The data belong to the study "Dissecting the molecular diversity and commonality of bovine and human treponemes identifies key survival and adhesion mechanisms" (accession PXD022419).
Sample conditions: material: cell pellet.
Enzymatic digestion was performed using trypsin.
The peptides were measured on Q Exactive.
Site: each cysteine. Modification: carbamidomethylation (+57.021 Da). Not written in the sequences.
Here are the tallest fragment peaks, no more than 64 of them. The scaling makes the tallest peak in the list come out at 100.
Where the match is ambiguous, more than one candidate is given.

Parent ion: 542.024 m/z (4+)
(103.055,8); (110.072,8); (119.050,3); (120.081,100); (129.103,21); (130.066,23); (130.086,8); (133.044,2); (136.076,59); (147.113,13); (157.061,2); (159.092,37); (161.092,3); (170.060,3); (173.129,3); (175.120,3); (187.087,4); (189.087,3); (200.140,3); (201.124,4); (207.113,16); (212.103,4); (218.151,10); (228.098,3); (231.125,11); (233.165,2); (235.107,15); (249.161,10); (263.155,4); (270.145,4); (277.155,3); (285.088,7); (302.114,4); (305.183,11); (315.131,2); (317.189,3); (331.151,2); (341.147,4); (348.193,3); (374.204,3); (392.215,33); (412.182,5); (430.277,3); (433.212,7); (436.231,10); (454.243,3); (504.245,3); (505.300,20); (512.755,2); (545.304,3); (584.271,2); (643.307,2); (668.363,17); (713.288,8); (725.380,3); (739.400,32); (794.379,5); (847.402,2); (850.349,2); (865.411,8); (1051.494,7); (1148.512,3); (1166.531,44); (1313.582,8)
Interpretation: TSKHPNEAWDFIAYISSAK (99%)
Mods: none | Elemental formula: C99H145N25O30 | Share of listed intensity explained: 84% | Measured neutral mass: 2164.067 Da
Peaks accounted for: 110.072 (immonium H), 120.081 (immonium F), 129.103 (y1-H2O), 130.086 (y1-NH3), 136.076 (immonium Y), 147.113 (y1), 159.092 (b3++), 161.092 (a2), 189.087 (b2), 200.140 (y2-H2O), 201.124 (y2-NH3), 207.113 (int. AY-CO), 212.103 (int. PN), 218.151 (y2), 235.107 (int. AY), 249.161 (int. YI-CO), 277.155 (int. YI), 302.114 (int. WD), 305.183 (y3), 315.131 (int. NEA), 341.147 (int. PNE), 348.193 (int. IAY), 374.204 (y4-H2O), 392.215 (y4), 412.182 (int. PNEA), 433.212 (b8++), 436.231 (b4-H2O), 454.243 (b4), 505.300 (y5), 668.363 (y6), 713.288 (int. PNEAWD), 739.400 (y7), 794.379 (b7), 847.402 (b8-H2O), 865.411 (b8), 1051.494 (b9), 1148.512 (b10-H2O), 1166.531 (b10), 1313.582 (b11)